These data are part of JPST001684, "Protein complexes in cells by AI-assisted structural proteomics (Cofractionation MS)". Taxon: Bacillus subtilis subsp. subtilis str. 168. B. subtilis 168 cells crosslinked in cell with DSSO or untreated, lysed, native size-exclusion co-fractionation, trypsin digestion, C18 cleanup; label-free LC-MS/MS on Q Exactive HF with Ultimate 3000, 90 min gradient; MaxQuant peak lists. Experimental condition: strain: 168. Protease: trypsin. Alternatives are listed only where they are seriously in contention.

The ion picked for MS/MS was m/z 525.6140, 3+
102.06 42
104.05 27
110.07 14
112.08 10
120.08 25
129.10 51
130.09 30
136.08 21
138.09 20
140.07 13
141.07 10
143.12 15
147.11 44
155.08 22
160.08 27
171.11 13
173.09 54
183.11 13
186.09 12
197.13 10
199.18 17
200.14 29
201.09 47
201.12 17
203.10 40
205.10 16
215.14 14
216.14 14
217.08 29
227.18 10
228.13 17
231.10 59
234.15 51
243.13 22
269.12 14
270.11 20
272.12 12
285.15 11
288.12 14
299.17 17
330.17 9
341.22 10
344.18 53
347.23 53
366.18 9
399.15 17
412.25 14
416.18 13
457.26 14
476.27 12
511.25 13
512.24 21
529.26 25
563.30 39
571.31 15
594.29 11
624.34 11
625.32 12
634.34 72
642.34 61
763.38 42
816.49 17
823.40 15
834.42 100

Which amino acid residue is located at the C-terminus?
That is lysine (K).

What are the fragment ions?
immonium E at 102.06; y1-H2O+ at 129.10; y1-NH3+ at 130.09; internal AV-CO at 143.12; y1+ at 147.11; internal AV at 171.11; internal AE-CO at 173.09; internal LS-H2O at 183.11; internal NA at 186.09; internal LI-CO at 199.18; internal IN-CO at 200.14; internal AE at 201.09; internal LS at 201.12; a2+ at 203.10; internal EL-CO at 215.14; y2-H2O+ at 216.14; internal SE at 217.08; internal LI at 227.18; internal IN at 228.13; b2+ at 231.10; y2+ at 234.15; internal EL at 243.13; internal EAS-H2O at 270.11; internal AEA at 272.12; internal EAS at 288.12; internal INA at 299.17; internal SEL at 330.17; internal LIN at 341.22; b3+ at 344.18; y3+ at 347.23; internal LINA at 412.25; b4+ at 457.26; y4+ at 476.27; y5+ at 563.30; b5+ at 571.31; b6-H2O+ at 624.34; b6-NH3+ at 625.32; y6+ at 634.34; b6+ at 642.34; y7+ at 763.38; y8+ at 834.42

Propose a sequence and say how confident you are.
TELINAVAEASELSK
Confidence: 99%

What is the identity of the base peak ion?
The peak at m/z 834.42 is the ion y8+, which here means the last 8 residues (AEASELSK), charge 1+.